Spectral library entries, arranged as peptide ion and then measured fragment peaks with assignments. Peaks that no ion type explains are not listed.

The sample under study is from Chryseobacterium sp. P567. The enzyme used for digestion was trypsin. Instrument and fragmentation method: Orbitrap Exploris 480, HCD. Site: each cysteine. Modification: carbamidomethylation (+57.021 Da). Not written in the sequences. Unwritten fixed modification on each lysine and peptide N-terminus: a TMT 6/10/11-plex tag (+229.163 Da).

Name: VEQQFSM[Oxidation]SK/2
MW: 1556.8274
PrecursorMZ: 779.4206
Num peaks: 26
230.170 13 whole tag
301.243 5 a1
329.238 6 b1
376.276 4 y1
430.286 1 a2
458.281 5 b2
463.308 3 y2
546.345 2 y3-CH4SO
558.344 1 a3
586.340 4 b3
633.377 4 y4-CH4SO
686.403 2 a4
697.374 1 y4
714.398 5 b4
747.421 100 p-CH4SO(2+)
770.417 2 p-H2O(2+)
833.472 3 a5
861.465 3 b5
908.502 2 y6-CH4SO
920.503 2 a6
948.499 2 b6
1031.536 1 b7-CH4SO
1036.561 3 y7-CH4SO
1100.565 1 y7
1165.605 5 y8-CH4SO
1229.602 1 y8
Assignment confidence: near certain

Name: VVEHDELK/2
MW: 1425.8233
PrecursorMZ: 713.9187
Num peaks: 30
110.071 19 immonium H
230.170 100 whole tag
253.093 5 internal HD
301.243 35 a1
329.239 62 b1
376.276 46 y1
382.135 5 internal EHD
400.311 7 a2
428.307 36 b2
435.747 8 y5(2+)
489.358 23 y2
500.270 5 y6(2+)
529.352 7 a3
549.805 9 y7(2+)
557.349 49 b3
600.389 5 y3-H2O
618.401 46 y3
666.416 6 a4
694.411 11 b4
704.915 10 p-H2O(2+)
733.430 32 y4
809.434 39 b5
870.487 42 y5
910.476 6 a6
938.475 25 b6
981.519 6 y6-H2O
999.532 36 y6
1023.571 7 a7
1051.558 14 b7
1098.598 38 y7
Assignment confidence: near certain

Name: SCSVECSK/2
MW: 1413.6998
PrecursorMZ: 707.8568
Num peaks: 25
230.170 100 whole tag
289.207 10 a1
317.202 24 b1
376.275 21 y1
449.237 11 a2
463.308 21 y2
477.233 17 b2
536.270 8 a3
564.265 26 b3
623.338 41 y3
635.338 17 a4
645.324 3 b4-H2O
663.333 28 b4
698.852 37 p-H2O(2+)
734.371 4 y4-H2O
752.380 36 y4
764.381 8 a5
792.374 37 b5
851.447 18 y5
924.409 9 a6
938.478 22 y6
952.406 17 b6
1011.446 2 a7
1039.437 10 b7
1098.512 22 y7
Assignment confidence: near certain

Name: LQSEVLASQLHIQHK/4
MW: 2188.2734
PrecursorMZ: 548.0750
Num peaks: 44
110.071 20 immonium H
157.133 6 internal LA-CO
185.128 4 internal LA
199.071 7 internal SE-H2O
216.097 6 internal QS
217.081 4 internal SE
223.155 7 internal LH-CO
230.170 19 whole tag
251.150 9 internal LH
287.135 5 internal ASQ
343.254 12 b1
376.275 31 y1
377.743 4 y4(2+)
379.209 4 internal QLH
400.220 3 internal LASQ
407.241 3 y8(3+)
446.271 24 y5(2+)
466.240 7 internal SQLH
471.313 24 b2
502.814 13 y6(2+)
513.334 30 y2
540.334 14 b3-H2O
558.343 23 b3
566.843 5 y7(2+)
601.354 4 y8-H2O(2+)
610.359 37 y8(2+)
623.380 7 y3-H2O
624.366 11 y3-NH3
636.871 5 y9-H2O(2+)
641.392 32 y3
645.877 52 y9(2+)
659.392 15 a4
669.376 5 b4-H2O
687.387 100 b4
693.415 3 y10-H2O(2+)
693.910 3 y10-NH3(2+)
702.419 33 y10(2+)
751.953 7 y11(2+)
754.476 25 y4
758.461 7 a5
786.454 53 b5
891.533 14 y5
899.538 5 b6
1004.619 4 y6
Assignment confidence: near certain